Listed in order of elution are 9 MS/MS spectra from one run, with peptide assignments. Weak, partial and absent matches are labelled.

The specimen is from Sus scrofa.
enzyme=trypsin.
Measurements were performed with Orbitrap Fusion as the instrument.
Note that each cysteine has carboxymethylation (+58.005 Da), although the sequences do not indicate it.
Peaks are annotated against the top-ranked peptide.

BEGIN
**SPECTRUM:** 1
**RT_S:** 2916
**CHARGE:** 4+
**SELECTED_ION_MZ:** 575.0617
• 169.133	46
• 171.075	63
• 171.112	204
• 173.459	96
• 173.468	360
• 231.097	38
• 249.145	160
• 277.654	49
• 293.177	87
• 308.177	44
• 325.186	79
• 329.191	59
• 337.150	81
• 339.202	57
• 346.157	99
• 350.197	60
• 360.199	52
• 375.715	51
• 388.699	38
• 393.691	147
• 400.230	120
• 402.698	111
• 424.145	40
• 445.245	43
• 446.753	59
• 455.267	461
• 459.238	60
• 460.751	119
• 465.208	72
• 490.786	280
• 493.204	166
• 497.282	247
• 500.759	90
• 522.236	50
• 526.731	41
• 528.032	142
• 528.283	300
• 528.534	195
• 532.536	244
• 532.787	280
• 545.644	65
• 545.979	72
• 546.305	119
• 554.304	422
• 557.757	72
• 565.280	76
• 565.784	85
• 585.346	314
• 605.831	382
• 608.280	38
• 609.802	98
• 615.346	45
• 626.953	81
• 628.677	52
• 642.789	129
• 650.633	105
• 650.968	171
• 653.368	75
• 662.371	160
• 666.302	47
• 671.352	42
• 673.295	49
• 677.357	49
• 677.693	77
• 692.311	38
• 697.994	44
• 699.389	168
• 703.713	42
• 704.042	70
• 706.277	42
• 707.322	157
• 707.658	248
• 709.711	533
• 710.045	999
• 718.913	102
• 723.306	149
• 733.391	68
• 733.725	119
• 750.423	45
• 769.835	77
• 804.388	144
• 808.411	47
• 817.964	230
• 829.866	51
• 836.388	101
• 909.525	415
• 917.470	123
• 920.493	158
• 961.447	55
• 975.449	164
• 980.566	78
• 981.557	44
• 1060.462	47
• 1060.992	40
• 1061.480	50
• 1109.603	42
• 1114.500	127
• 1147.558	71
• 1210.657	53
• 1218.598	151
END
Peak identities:
mz,ion
360.20,y_3+ +ANR
585.35,y_5+ +PK
293.18,y_5++
699.39,y_6+ +N
350.20,y_6++
909.53,y_8+ +PL
455.27,y_8++
980.57,y_9+ +A
490.79,y_9++
1109.60,y_10+ +E
1210.66,y_11+ +T
605.83,y_11++
662.37,y_12++ +L
718.91,y_13++ +L
817.96,y_15++ +PT
545.64,y_15+++
677.36,y_18+++ +EEH
709.71,y_19+++ +P
532.54,y_19++++
733.39,y_20+++ +A
171.11,b_2+ +VA
446.75,y_8-NH3++
546.31,y_10-H2O++
653.37,y_12-H2O++
325.19,int PLN
465.21,int EHPT
493.20,int PEEH
532.79,y_19++++ isotope
545.98,y_15+++ isotope
677.69,y_18+++ isotope
710.05,y_19+++ isotope
733.73,y_20+++ isotope
Proposed peptide: VAPEEHPTLLTEAPLNPKANR (confidence 99%)
Bonds covered: 13 of 20
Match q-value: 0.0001
Residues whose order the peaks leave open: E4-H6, P7-T8, P14-L15, P17-K18, A19-R21

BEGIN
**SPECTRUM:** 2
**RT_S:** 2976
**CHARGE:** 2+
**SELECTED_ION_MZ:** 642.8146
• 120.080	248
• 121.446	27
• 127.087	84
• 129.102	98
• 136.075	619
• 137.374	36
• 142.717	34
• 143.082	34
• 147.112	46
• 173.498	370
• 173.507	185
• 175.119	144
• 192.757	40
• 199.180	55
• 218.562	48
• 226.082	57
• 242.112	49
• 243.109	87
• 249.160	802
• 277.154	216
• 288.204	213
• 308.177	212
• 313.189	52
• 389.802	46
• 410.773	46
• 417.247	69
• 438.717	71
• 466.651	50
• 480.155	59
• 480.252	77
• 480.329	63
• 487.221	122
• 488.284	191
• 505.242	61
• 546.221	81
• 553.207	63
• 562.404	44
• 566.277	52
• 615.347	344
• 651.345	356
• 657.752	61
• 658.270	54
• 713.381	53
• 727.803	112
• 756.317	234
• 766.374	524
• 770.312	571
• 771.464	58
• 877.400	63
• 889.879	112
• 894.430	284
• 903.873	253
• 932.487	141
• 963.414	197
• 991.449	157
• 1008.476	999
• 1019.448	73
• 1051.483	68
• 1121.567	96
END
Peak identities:
mz,ion
175.12,y_1+ +R
288.20,y_2+ +L
417.25,y_3+ +E
488.28,y_4+ +A
651.35,y_5+ +Y
766.37,y_6+ +D
894.43,y_7+ +Q
1008.48,y_8+ +N
1121.57,y_9+ +L
277.15,b_2+ +YL
877.40,y_7-NH3+
438.72,y_7-H2O++
991.45,y_8-NH3+
249.16,a_2+
243.11,int NQ
136.08,imm Y
Proposed peptide: YLNQDYAELR (confidence 99%)
Bonds covered: 9 of 9
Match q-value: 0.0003
Residues whose order the peaks leave open: none

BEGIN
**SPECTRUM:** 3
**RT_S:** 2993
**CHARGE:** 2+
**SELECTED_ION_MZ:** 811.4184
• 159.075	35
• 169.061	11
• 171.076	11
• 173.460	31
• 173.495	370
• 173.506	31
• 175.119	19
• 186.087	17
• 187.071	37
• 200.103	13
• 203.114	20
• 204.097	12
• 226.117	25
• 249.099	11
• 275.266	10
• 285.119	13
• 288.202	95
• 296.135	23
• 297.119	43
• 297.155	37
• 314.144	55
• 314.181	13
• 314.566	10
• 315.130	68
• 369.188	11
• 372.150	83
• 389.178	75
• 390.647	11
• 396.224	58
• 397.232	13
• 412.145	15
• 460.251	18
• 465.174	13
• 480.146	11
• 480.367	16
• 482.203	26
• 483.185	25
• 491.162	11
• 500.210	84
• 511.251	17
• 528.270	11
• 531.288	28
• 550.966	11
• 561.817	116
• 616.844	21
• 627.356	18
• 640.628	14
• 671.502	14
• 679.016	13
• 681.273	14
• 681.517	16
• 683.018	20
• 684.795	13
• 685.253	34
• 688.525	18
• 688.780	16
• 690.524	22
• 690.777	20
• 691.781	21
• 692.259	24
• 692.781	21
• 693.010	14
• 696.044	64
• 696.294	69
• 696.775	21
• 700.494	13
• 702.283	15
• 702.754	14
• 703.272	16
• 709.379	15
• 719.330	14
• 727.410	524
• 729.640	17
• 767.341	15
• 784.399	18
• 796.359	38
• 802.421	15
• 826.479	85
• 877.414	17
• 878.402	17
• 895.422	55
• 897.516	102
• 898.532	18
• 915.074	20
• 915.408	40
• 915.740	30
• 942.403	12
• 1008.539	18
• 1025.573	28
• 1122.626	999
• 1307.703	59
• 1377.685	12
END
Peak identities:
mz,ion
175.12,y_1+ +R
288.20,y_2+ +L
460.25,y_4+ +GD
531.29,y_5+ +A
727.41,y_7+ +PV
826.48,y_8+ +V
897.52,y_9+ +A
1025.57,y_10+ +Q
1122.63,y_11+ +P
561.82,y_11++
1307.70,y_13+ +GQ
187.07,b_2+ +DA
315.13,b_3+ +Q
372.15,b_4+ +G
500.21,b_5+ +Q
796.36,b_8+ +PQA
895.42,b_9+ +V
1008.54,y_10-NH3+
616.84,y_12-H2O++
709.38,y_14-H2O++
169.06,b_2-H2O+
297.12,b_3-H2O+
482.20,b_5-H2O+
483.19,b_5-NH3+
877.41,b_9-H2O+
878.40,b_9-NH3+
159.08,a_2+
186.09,int QG
200.10,int AQ
226.12,int QP
297.16,int PQA
314.14,int QGQ
396.22,int PQAV
Proposed peptide: DAQGQPQAVPVAGDLR (confidence 99%)
Bonds covered: 12 of 15
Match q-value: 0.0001
Residues whose order the peaks leave open: D1-A2, P10-V11, G13-D14

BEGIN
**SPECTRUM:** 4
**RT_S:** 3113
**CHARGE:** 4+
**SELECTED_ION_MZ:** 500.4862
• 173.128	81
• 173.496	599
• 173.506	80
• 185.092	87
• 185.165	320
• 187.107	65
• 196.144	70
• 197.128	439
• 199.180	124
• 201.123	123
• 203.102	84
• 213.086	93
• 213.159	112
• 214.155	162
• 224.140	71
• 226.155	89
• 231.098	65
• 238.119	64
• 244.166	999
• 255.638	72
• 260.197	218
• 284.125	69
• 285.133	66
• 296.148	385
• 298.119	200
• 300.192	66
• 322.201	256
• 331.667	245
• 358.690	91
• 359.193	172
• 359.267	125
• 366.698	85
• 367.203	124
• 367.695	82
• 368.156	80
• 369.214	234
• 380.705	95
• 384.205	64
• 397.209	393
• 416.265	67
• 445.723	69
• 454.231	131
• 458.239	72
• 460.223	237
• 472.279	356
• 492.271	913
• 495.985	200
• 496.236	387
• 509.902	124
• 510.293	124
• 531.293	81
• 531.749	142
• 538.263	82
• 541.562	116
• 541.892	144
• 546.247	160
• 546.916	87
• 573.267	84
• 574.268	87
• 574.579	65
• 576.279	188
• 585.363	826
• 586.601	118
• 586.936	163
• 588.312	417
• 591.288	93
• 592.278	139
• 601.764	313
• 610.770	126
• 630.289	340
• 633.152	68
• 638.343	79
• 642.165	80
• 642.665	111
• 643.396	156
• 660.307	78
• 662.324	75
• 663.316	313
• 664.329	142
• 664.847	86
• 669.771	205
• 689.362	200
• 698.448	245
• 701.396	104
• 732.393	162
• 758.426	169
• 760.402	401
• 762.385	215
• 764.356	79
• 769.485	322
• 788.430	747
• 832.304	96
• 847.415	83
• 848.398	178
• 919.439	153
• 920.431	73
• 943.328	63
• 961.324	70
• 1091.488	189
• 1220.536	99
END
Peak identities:
mz,ion
260.20,y_2+ +LK
359.27,y_3+ +V
643.40,y_5+ +FH
322.20,y_5++
758.43,y_6+ +D
919.44,y_7+ +C
460.22,y_7++
1091.49,y_9+ +GD
546.25,y_9++
1220.54,y_10+ +E
610.77,y_10++
660.31,y_11++ +V
764.36,y_13++ +HA
509.90,y_13+++
586.60,y_15+++ +TE
601.76,y_10-H2O++
224.14,b_2-H2O+
454.23,b_4-H2O+
591.29,b_5-H2O+
592.28,b_5-NH3+
296.15,b_5-H2O++
662.32,b_6-H2O+
663.32,b_6-NH3+
331.67,b_6-H2O++
762.39,b_7-NH3+
445.72,b_8-H2O++
531.75,b_10-H2O++
669.77,b_12-H2O++
214.16,a_2+
495.99,parent-H2O++++
496.24,parent-NH3++++
368.16,int TEH
384.21,int FHV
586.94,y_15+++ isotope
Proposed peptide: QLTEHAVEGDCDFHVLK (confidence 99%)
Bonds covered: 10 of 16
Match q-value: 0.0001
Residues whose order the peaks leave open: Q1-L2, T3-E4, H5-A6, G9-D10, F13-H14, L16-K17
Looks chimeric with: VLSIGDGIAR, 2+, precursor 500.79. Ions: b_2+ 213.16, b_3+ 300.19, y_4+ 416.27, y_5+ 531.29, y_6+ 588.31, y_7+ 701.40, y_8+ 788.43

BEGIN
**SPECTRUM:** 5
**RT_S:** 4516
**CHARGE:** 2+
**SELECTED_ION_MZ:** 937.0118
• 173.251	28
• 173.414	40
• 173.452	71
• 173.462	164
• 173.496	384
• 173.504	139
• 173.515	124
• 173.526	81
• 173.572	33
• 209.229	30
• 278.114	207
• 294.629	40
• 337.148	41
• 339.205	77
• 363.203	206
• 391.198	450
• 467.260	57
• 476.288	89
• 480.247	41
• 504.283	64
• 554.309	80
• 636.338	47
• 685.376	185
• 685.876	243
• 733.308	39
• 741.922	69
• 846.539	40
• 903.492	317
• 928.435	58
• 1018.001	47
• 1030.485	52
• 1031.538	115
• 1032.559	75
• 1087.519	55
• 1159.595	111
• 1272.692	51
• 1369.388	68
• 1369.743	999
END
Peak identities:
mz,ion
636.34,y_6+
903.49,y_9+ +PAV
1272.69,y_12+ +IQQ
1369.74,y_13+ +P
685.38,y_13++
741.92,y_14++ +I
278.11,b_3+ +GGY
391.20,b_4+ +I
504.28,b_5+ +I
363.20,a_4+
476.29,a_5+
339.21,int PIQ
467.26,int PIQQ
685.88,y_13++ isotope
Proposed peptide: GGYIIPIQQPAVTTTASR (confidence 90%)
Bonds covered: 6 of 17
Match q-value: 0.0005
Residues whose order the peaks leave open: G1-Y3, I7-Q9, P10-V12, T13-R18

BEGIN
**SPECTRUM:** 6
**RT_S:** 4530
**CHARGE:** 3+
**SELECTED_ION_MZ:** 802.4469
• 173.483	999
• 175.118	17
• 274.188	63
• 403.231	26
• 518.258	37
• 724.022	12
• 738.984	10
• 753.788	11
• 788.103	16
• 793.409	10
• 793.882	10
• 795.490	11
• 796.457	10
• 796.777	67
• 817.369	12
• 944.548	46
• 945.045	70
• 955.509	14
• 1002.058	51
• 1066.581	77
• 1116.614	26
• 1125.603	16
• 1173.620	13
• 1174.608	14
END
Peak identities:
mz,ion
175.12,y_1+ +R
274.19,y_2+ +V
403.23,y_3+ +E
518.26,y_4+ +D
817.37,y_7+ +PSD
944.55,b_18++
1002.06,b_19++ +D
1066.58,b_20++ +E
1116.61,y_21-NH3++
796.78,parent-NH3+++
945.05,b_18++ isotope
Proposed peptide: RALGVPQIAVLVTNRPSDDEVR (confidence 60%)

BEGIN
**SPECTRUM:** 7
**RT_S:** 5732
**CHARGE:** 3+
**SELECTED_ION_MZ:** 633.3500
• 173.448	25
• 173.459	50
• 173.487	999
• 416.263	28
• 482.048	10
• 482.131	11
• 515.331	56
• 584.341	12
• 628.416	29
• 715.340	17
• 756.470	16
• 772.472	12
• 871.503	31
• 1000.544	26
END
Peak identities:
mz,ion
416.26,y_3+ +QIR
515.33,y_4+ +V
628.42,y_5+ +L
756.47,y_6+ +Q
871.50,y_7+ +D
1000.54,y_8+ +E
584.34,b_5+
Proposed peptide: LQTQINSLEDQLVQIR (confidence 90%)
Bonds covered: 7 of 15
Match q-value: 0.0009
From protein: Keratin, type I cytoskeletal 20 (KRT20, A0A8D1MD92)
Protein positions: 361-376
Residues whose order the peaks leave open: L1-I5, N6-L8, Q14-R16

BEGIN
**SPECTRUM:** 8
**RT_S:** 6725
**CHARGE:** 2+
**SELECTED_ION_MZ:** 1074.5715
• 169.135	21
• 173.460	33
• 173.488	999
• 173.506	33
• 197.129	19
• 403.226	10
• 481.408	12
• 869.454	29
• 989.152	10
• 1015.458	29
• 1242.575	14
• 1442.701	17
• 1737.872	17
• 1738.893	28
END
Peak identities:
mz,ion
1015.46,y_9+
1242.58,y_11+ +NI
1442.70,y_13+ +SL
1737.87,y_16+ +PVV
869.45,y_16++
197.13,b_2-H2O+
1738.89,b_17-NH3+
Proposed peptide: TLPVPVVSLNIYDVGSTAM(+15.99)R (confidence 60%)

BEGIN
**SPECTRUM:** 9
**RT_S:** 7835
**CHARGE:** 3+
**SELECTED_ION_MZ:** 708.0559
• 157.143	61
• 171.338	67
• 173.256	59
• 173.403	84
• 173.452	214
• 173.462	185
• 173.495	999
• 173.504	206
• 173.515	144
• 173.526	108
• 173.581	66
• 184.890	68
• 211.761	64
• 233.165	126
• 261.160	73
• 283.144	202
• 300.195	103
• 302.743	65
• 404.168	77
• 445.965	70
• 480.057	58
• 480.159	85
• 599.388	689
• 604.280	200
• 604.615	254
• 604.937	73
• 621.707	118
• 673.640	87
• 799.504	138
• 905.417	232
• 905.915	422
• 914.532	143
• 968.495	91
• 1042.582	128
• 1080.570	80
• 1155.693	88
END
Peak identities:
mz,ion
599.39,y_5+
300.20,y_5++
799.50,y_7+ +SL
914.53,y_8+ +D
1042.58,y_9+ +Q
261.16,b_2+ +LF
1080.57,b_10+
233.17,a_2+
Proposed peptide: LFVGSTQSFLQDSLPTLLR (confidence 90%)
Bonds covered: 5 of 18
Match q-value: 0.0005
Residues whose order the peaks leave open: L1-F2, V3-L10, S13-L14, P15-R19